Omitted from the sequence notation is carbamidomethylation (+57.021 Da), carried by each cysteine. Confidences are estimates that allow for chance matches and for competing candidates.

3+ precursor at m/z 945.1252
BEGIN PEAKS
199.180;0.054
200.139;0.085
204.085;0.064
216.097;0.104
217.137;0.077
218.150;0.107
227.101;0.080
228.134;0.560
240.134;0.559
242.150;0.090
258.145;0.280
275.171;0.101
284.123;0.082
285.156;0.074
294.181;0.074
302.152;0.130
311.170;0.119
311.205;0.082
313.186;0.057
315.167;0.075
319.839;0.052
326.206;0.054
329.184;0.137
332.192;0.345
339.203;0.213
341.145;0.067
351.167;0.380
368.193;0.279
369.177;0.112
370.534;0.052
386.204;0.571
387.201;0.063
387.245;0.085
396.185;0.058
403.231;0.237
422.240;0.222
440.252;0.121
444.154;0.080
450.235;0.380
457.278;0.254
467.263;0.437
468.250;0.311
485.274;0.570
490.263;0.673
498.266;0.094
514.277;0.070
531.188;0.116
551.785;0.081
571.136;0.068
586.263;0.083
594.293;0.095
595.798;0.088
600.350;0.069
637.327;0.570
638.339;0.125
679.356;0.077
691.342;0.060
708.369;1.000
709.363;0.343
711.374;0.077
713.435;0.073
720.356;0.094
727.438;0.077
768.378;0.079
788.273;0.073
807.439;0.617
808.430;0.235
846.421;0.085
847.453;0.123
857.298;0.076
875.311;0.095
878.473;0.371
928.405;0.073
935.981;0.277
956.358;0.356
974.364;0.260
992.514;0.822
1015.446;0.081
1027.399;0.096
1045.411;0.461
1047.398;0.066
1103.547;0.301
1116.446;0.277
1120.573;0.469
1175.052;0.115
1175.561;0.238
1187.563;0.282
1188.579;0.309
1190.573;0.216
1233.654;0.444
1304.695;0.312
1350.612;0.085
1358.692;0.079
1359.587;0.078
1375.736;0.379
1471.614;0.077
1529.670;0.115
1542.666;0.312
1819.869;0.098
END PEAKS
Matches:
1. GTVQVPEGCSPCSVAALQNAVAFSANAK (high, 99%)
Elemental formula: C119H193N35O41S2
Theoretical neutral mass: 2832.3535 Da
Mass error: +0.1 ppm
Share of listed intensity explained: 63%
Protein's organism: Mus musculus
Residues the ladder does not order: G1-V3, P6-E7, P11-S13, A27-K28
Ions assigned: 218.150 y2, 332.192 y3, 403.231 y4, 490.263 y5, 637.327 y6, 708.369 y7, 807.439 y8, 878.473 y9, 992.514 y10, 1120.573 y11, 1233.654 y12, 1304.695 y13, 1375.736 y14, 1175.052 y23^2+, 258.145 b3, 386.204 b4, 485.274 b5, 711.374 b7, 768.378 b8, 928.405 b9, 1015.446 b10, 1359.587 b13, 1529.670 b15, 200.139 y2-18, 315.167 y3-17, 691.342 y7-17, 1103.547 y11-17, 551.785 y11-18^2+, 1358.692 y14-17, 679.356 y14-18^2+, 240.134 b3-18, 368.193 b4-18, 369.177 b4-17, 467.263 b5-18, 468.250 b5-17, 457.278 a5, 227.101 int PE, 228.134 int VQ, 242.150 int LQ, 284.123 int PEG, 285.156 int NAV, 311.170 int TVQ-18, 313.186 int ALQ, 329.184 int TVQ, 444.154 int PEGC, 531.188 int PEGCS, 586.263 int PCSVAA, 1175.561 y23^2+ iso1

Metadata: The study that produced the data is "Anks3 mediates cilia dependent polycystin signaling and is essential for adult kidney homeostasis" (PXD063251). The sample was obtained from Mus musculus. Recorded for this sample: strain: Pkd1 flox/flox; Pax8rtTA; TetOCre; material: primary kidney cell culture; extract: anti-Anks3 immunoprecipitate, 75 kDa gel band. Cleaved with trypsin. The instrument used was Q Exactive Plus.